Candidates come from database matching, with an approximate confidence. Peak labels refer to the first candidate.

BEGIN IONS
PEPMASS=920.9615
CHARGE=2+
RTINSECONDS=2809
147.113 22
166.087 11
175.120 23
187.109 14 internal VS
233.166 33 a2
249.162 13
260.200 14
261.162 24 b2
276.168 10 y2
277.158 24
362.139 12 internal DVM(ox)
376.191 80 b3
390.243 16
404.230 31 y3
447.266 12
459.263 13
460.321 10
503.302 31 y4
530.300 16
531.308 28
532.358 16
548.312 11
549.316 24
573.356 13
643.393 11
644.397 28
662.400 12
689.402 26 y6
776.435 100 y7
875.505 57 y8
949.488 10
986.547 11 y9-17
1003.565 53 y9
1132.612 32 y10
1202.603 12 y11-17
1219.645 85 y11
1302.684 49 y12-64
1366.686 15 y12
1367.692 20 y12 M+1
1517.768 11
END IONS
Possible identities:
#1 LFDVM(ox)SEQVSSVVQSR(me), favoured
Observed mass: 1839.908 Da

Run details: Experimental condition: organism: Pseudodiploria strigosa; material: coral nubbin (tissue with skeleton). Digest: trypsin. Spectra were acquired on Orbitrap Fusion Lumos.